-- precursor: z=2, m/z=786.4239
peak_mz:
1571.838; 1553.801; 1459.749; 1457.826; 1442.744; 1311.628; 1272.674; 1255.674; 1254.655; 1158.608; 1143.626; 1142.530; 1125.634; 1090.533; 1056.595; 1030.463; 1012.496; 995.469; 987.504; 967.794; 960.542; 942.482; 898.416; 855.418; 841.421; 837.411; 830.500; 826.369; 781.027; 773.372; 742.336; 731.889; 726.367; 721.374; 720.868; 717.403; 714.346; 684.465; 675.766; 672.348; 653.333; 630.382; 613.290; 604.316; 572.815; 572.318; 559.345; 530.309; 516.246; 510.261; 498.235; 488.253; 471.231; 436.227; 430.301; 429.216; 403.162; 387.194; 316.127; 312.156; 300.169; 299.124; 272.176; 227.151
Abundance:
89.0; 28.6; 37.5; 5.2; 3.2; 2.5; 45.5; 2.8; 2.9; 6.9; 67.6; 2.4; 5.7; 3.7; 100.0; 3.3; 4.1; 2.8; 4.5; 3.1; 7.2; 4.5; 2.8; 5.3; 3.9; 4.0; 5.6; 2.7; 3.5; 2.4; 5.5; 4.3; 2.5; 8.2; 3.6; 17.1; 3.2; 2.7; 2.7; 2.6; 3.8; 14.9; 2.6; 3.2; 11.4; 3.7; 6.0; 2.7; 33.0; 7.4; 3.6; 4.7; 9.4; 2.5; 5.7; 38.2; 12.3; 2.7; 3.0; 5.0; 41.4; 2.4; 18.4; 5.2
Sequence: IWESPELSAELGLK
How sure: 99%
Modified residues: none | Precursor mass error: +5.7 ppm | Bond coverage: 9 of 13 | Protein match: Acetyl-CoA C-acetyltransferase (SAMN05444388_104264, A0A1M5MQS3) | Residues whose order the peaks leave open: I1-W2, L11-K14
Explained peaks: a2+ at 272.176 | b2+ at 300.169 | int(WE) at 316.127 | int(WES) at 403.162 | b3+ at 429.216 | y4+ at 430.301 | a4+ at 488.253 | b4-H2O+ at 498.235 | b4+ at 516.246 | y5+ at 559.345 | y11++ at 572.318 | b5+ at 613.290 | y6+ at 630.382 | a6+ at 714.346 | y7+ at 717.403 | y13-H2O++ at 720.868 | y13-NH3++ at 721.374 | b6+ at 742.336 | y8+ at 830.500 | b7-H2O+ at 837.411 | b7+ at 855.418 | b9-H2O+ at 995.469 | y10+ at 1056.595 | y11-H2O+ at 1125.634 | b10+ at 1142.530 | y11+ at 1143.626 | y12-H2O+ at 1254.655 | y12+ at 1272.674 | prec+ at 1571.838

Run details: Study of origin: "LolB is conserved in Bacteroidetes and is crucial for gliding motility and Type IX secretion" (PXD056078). Material from Flavobacterium johnsoniae was analysed. Protein digestion was performed with trypsin. Instrument of acquisition: timsTOF Pro.